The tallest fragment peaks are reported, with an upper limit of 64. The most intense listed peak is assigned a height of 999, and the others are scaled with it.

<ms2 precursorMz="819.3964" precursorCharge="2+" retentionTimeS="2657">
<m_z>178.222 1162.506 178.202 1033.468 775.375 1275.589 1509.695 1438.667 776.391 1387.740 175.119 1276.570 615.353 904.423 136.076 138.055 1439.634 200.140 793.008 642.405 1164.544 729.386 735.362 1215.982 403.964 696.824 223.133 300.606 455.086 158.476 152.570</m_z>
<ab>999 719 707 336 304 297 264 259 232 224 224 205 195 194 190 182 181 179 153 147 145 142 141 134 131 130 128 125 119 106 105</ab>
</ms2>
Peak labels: 136.076 = imm(Y); 175.119 = y1; 200.140 = b2; 615.353 = y5; 775.375 = y6; 904.423 = y7; 1033.468 = y8; 1162.506 = y9; 1275.589 = y10; 1438.667 = y11; 1509.695 = y12
Top hit: KAYLEEEC(+57.02)PETLR (0.99)
Modifications: carbamidomethylation on C8
Intensity explained: 42%
Neutral mass: 1636.778 Da
Peptide ends: one end was not made by the enzyme
Residues the ladder does not order: P9-L12

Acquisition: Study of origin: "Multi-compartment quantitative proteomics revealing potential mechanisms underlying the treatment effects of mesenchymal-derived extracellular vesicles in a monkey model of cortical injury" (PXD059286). Derived from Macaca mulatta. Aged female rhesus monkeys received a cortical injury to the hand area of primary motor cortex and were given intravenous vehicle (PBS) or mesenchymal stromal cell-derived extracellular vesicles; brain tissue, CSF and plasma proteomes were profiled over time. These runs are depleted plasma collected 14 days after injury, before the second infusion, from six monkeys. The sample: material: depleted plasma; health: cortical injury of primary motor cortex; time: 14 days after injury (before second infusion). Digestion was done with trypsin. Run on Orbitrap Fusion Lumos, fragmented with HCD.